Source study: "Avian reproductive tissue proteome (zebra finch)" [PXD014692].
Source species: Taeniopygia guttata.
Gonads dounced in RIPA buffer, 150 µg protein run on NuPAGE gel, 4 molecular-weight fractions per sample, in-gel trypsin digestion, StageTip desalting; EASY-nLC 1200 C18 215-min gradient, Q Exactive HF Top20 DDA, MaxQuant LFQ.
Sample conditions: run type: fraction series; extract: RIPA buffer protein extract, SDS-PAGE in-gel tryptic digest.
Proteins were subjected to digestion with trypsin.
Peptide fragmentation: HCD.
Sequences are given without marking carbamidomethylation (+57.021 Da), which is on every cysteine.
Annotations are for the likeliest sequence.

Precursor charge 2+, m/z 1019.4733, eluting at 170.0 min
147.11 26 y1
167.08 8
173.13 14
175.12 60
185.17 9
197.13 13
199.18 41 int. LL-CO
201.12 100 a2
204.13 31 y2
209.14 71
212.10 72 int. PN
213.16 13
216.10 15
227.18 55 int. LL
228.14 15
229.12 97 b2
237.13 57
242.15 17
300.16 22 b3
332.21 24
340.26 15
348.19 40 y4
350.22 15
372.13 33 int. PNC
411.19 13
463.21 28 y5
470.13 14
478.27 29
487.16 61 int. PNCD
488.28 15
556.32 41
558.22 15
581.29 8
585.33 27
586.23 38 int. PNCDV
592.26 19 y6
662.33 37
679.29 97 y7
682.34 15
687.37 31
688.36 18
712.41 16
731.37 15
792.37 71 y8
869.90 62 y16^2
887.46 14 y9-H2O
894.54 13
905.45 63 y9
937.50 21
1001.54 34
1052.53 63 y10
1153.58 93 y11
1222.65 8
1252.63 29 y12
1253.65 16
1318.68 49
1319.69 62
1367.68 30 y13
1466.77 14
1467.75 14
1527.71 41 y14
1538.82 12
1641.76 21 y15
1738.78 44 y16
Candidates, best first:
1. DLAPNCDVTFLLSEDGSGK | confident, 99%
Modifications: only the fixed ones
Chemical formula: C86H136N22O33S
Precursor mass error: -2.0 ppm
Measured neutral mass: 2036.932 Da
Residues whose order the peaks leave open: D1-L2, G16-S17